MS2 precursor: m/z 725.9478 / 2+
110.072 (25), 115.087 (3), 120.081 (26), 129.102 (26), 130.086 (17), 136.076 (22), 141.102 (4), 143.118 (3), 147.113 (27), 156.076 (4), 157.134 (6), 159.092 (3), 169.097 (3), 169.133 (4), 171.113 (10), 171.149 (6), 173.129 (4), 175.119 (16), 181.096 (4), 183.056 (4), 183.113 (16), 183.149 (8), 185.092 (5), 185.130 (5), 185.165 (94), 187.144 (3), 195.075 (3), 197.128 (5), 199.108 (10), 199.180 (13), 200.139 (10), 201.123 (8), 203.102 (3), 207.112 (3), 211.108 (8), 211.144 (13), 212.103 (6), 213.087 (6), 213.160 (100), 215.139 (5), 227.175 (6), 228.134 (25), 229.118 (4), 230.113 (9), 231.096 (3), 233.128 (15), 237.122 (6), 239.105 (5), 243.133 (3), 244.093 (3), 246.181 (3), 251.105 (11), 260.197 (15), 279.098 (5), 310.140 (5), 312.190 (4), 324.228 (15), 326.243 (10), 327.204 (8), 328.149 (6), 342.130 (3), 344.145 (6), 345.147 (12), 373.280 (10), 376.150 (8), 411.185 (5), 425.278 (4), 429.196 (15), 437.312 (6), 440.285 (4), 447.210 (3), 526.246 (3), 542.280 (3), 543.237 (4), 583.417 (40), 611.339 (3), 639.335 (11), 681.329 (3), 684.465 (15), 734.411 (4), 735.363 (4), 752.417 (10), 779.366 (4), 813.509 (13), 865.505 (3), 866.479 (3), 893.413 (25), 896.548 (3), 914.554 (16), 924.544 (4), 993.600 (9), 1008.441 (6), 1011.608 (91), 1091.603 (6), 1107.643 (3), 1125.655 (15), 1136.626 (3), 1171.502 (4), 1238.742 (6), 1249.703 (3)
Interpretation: IVINPTETPIILK (confidence 0.99)
Elemental formula: C68H119N15O19 | Intensity explained: 64% | Observed mass: 1449.881 Da | Stretches of unproven order: I1-V2, P9-I10
Interpreted peaks: 213.160 b2+ | 185.165 a2+ | 1011.608 y9+ | 583.417 y5+ | 147.113 y1+ | 129.102 y1-H2O+ | 228.134 internal IN | 130.086 y1-NH3+ | 914.554 y8+ | 1125.655 y10+ | 260.197 y2+ | 429.196 internal PTET | 324.228 internal PII | 684.465 y6+ | 199.180 internal II-CO | 813.509 y7+ | 211.144 internal PI | 639.335 internal PTETPI | 200.139 internal IN-CO | 171.113 internal PT-CO | 373.280 y3+ | 326.243 b3+ | 199.108 internal PT | 993.600 y9-H2O+ | 183.149 internal PI-CO | 327.204 internal VIN | 1238.742 y11+ | 227.175 internal II | 213.087 internal TE-H2O | 212.103 internal NP | 328.149 internal PTE | 437.312 internal PIIL | 310.140 internal PTE-H2O | 312.190 internal TPI | 425.278 internal TPII | 181.096 internal PT-H2O | 440.285 b4+ | 896.548 y8-H2O+ | 1107.643 y10-H2O+ | 203.102 internal TE-CO | 231.096 internal TE

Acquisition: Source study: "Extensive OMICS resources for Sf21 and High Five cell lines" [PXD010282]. Species in the dataset: Spodoptera frugiperda and Trichoplusia ni. Recorded for this sample: strain: Sf21; material: cells; extract: tryptic peptides, high pH reversed-phase prefractionated; method: MaxQuant Andromeda peak list, HCD FTMS. The protease here was trypsin. Processing: isotope clusters collapsed and converted to charge 1; other peaks left as measured.